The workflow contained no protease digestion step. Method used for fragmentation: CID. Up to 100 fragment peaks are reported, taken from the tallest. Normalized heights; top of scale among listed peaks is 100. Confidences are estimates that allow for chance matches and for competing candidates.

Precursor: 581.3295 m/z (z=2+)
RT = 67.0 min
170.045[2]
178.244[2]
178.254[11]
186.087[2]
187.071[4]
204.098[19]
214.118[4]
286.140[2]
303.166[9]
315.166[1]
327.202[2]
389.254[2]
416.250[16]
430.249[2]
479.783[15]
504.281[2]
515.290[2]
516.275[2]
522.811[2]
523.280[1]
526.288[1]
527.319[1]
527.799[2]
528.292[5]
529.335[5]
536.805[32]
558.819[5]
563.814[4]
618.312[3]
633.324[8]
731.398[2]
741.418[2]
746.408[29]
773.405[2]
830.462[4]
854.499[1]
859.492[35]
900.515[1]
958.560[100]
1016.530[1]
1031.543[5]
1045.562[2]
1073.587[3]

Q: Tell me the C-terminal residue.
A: A, that is, alanine.

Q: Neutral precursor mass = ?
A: Subtract 1.00728 from the m/z and multiply the result by 2: 1160.644 Da.

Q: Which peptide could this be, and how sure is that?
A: KIFDEILVNA (0.99)

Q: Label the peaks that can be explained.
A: [(958.56, "b8"), (859.49, "b7"), (536.81, "b9^2+"), (746.41, "b6"), (204.10, "y2"), (416.25, "y4"), (479.78, "b8^2+"), (303.17, "y3"), (633.32, "b5"), (528.29, "b9-NH3^2+"), (529.34, "y5"), (187.07, "y2-NH3"), (214.12, "VN internal"), (327.20, "LVN internal"), (389.25, "b3"), (504.28, "b4"), (527.80, "b9-H2O^2+"), (286.14, "y3-NH3"), (430.25, "b7^2+"), (186.09, "y2-H2O"), (773.41, "y7"), (1016.53, "y9-NH3")]

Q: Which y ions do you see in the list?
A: y2, y3, y4, y5 and y7.